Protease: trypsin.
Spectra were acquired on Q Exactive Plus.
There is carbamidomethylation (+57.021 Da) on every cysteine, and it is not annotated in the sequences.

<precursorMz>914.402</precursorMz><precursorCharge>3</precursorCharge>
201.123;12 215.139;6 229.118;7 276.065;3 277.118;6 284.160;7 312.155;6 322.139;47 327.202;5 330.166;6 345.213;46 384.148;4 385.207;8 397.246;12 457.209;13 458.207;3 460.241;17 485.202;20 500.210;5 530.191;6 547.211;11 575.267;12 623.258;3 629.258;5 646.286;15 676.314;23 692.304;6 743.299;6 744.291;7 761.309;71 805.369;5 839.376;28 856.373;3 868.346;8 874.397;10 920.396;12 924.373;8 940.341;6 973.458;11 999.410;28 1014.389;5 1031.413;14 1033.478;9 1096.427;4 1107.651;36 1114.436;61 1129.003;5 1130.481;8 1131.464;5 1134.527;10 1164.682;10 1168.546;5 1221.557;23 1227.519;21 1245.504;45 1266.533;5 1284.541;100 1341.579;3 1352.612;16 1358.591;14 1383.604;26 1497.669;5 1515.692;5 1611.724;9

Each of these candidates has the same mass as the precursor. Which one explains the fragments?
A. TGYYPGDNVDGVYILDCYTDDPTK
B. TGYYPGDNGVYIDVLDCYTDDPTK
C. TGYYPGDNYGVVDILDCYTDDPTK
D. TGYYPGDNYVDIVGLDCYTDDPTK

D, sequence TGYYPGDNYVDIVGLDCYTDDPTK. Compare the matched b and y ions: 13 for A, 13 for B, 14 for C and 21 for D.

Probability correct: 99%
Peak identities: 201.12 internal DI-CO, 229.12 internal DI, 276.07 internal DC, 322.14 b3, 327.20 y3-H2O, 345.21 y3, 384.15 internal PGDN, 385.21 internal DIVG, 457.21 a4, 460.24 y4, 485.20 b4, 500.21 y8++, 547.21 internal PGDNY, 575.27 y5, 646.29 internal PGDNYV, 676.31 y6, 692.30 y12++, 839.38 y7, 868.35 b8, 999.41 y8, 1014.39 b9-NH3, 1031.41 b9, 1096.43 y9-H2O, 1114.44 y9, 1129.00 y20++, 1130.48 b10, 1227.52 y10, 1245.50 b11, 1266.53 y11-H2O, 1284.54 y11, 1358.59 b12, 1383.60 y12, 1611.72 y14